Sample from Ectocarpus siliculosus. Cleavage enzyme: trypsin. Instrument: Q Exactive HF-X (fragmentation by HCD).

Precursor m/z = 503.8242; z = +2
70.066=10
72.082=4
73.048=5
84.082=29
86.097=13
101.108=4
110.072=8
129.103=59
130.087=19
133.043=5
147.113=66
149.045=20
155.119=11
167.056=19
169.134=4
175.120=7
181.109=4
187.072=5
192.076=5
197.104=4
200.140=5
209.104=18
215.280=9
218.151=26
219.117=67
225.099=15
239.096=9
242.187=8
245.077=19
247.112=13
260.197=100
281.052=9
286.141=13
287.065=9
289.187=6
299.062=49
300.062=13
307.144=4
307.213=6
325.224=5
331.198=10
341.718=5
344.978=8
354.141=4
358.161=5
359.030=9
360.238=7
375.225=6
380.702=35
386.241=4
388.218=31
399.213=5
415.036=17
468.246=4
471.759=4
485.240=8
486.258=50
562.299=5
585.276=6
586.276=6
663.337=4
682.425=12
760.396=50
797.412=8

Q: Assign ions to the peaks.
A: {"147.113": "y1", "218.151": "y2", "289.187": "y3", "386.241": "y4", "682.425": "y7", "341.718": "y7++", "325.224": "b3", "129.103": "y1-H2O", "130.087": "y1-NH3", "200.140": "y2-H2O", "307.213": "b3-H2O", "101.108": "a1", "70.066": "immonium P", "72.082": "immonium V", "84.082": "immonium K-NH3"}

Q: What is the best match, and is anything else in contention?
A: KPVPAKPAAK (firm)

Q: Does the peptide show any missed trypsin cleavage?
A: It has none.